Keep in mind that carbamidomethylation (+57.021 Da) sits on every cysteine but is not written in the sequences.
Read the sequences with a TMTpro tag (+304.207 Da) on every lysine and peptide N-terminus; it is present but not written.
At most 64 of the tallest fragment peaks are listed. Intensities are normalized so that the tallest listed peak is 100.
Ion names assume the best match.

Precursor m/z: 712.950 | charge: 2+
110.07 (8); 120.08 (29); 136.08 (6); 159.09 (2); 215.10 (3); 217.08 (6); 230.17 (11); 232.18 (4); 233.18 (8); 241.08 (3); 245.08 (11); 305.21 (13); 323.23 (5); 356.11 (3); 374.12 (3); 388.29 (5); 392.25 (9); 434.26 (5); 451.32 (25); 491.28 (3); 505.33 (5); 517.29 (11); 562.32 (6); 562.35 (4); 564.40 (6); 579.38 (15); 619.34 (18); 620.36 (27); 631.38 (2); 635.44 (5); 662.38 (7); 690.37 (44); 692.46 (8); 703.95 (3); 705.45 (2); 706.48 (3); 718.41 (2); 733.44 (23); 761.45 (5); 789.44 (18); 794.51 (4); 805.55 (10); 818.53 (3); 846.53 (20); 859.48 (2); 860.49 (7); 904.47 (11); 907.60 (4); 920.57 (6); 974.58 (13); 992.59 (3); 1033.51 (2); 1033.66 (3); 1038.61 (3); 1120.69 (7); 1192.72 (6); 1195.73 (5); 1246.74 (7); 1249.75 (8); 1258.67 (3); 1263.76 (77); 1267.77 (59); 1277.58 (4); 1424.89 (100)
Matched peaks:
451.32 → y1 +K
579.38 → y2 +Q
692.46 → y3 +I
805.55 → y4 +L
920.57 → y5 +D
1033.66 → y6 +I
392.25 → b1 +S
505.33 → b2 +I
620.36 → b3 +D
733.44 → b4 +L
846.53 → b5 +I
974.58 → b6 +Q
562.35 → y2-NH3
705.45 → a4
818.53 → a5
703.95 → parent-H2O 2+
1424.89 → parent
305.21 → whole tag
Best candidate: SIDLIQK
Confidence in the match: very weak
Competing matches: SLDLIQK (very weak); SIDILQK (very weak)

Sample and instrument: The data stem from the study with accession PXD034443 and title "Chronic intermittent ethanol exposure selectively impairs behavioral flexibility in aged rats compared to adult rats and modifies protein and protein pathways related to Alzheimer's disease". The sample originates from Rattus norvegicus. The sample: material: hippocampus; time: aged (70 weeks old at start); tmt mix: ethanol gavage and water gavage rats; fraction: 9. The proteins were cleaved with trypsin. Instrument used: Q Exactive HF.